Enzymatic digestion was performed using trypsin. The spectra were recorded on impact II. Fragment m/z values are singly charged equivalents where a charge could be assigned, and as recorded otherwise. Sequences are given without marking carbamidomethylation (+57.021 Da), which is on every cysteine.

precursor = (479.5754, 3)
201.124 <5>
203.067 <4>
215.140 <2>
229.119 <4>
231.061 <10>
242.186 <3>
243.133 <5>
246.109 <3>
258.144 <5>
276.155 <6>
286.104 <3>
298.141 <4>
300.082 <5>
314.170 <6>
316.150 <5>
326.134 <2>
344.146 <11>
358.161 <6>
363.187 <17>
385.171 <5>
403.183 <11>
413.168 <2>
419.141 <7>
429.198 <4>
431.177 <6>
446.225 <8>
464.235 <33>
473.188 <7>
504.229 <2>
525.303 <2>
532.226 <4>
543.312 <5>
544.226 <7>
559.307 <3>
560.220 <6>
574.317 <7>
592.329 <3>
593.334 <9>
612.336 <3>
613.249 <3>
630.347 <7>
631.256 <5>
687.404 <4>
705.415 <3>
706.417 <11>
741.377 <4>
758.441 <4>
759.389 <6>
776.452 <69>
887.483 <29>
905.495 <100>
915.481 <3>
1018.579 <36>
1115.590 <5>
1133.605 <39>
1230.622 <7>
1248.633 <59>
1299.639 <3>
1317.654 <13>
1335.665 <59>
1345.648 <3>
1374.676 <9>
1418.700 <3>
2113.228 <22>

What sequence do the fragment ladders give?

Precursor: m/z 479.5754; charge: 3+; neutral mass: 1435.704 Da.

y ions read from the C-terminal end; the starting point is water plus a proton (19.018):
y2 276.155: +257.137 = a gap that could be E + K, or R + T
y3 363.187: +87.032 = S
y4 464.235: +101.048 = T
y5 592.329: +128.094 = K
y6 705.415: +113.086 = L/I
y7 776.452: +71.037 = A
y8 905.495: +129.043 = E
y9 1018.579: +113.084 = L/I
y10 1133.605: +115.026 = D
y11 1248.633: +115.028 = D
y12 1335.665: +87.032 = S
Remaining mass between the last y ion and MH+: 101.05 = T

Start at 1.007 (a proton) and follow the b series from the N-terminus:
b 419.141: +418.134 = a stretch of undetermined residues
b 532.226: +113.085 = L/I

From these steps alone: TSDDLEALKTS[257.137]. L = Leu or Ile.

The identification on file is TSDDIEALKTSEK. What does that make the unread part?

257.137 Da is EK, whose residues add up to 257.138.
Whole peptide: calculated 1435.704 Da, measured 1435.704.

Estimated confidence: almost certain
Labelled peaks:
y2	276.155
y3	363.187
y4	464.235
y5	592.329
y6	705.415
y7	776.452
y8	905.495
y9	1018.579
y10	1133.605
y11	1248.633
y12	1335.665
b4	419.141
b5	532.226
y2-H2O	258.144
y4-H2O	446.225
y5-H2O	574.317
y6-H2O	687.404
y7-H2O	758.441
y8-H2O	887.483
y10-H2O	1115.590
y11-H2O	1230.622
y12-H2O	1317.654
b3-H2O	286.104
a5	504.229
internal DI-CO	201.124
internal SD	203.067
internal IE-CO	215.140
internal DI	229.119
internal DD	231.061
internal LK	242.186
internal IE	243.133
internal IEA	314.170
internal DDI	344.146
internal DIE	358.161
internal DIEA	429.198
internal SDDI	431.177
internal DDIE	473.188